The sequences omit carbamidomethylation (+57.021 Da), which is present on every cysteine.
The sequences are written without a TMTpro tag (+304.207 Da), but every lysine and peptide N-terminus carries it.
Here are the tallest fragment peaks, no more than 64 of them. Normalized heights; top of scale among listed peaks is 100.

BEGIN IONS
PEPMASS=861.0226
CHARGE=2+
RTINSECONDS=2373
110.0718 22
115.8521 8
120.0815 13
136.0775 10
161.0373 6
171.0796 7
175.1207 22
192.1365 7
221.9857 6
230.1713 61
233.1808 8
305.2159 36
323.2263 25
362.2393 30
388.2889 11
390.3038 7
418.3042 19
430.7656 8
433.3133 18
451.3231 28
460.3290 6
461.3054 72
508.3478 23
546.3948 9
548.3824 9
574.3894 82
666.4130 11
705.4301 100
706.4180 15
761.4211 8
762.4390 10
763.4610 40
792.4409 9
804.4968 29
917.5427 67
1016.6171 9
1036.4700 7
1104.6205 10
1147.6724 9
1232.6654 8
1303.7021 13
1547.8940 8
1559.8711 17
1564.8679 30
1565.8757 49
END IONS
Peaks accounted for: {"451.3231": "y_1 +K", "508.3478": "y_2 +G", "666.4130": "y_4 +GT", "763.4610": "y_5 +P", "430.7656": "y_6^2 +P", "917.5427": "y_7 +G", "1016.6171": "y_8 +V", "362.2393": "b_1 +G", "461.3054": "b_2 +V", "574.3894": "b_3 +L", "705.4301": "b_4 +M", "804.4968": "b_5 +V", "433.3133": "a_2", "546.3948": "a_3", "305.2159": "whole tag"}
First choice: GVLMVGPPGTGK (prob. 0.99)
PTMs: only the fixed ones | Calculated mass: 1720.0203 Da | Intensity explained: 56% | Cleavages seen: 10 of 11 | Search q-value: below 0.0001

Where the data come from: Sample source (organism): Mus musculus. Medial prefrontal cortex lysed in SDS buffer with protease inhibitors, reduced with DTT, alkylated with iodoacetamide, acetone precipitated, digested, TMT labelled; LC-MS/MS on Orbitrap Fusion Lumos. The sample: material: medial prefrontal cortex. Proteolysis was carried out with trypsin. Spectra were acquired on Orbitrap Fusion Lumos.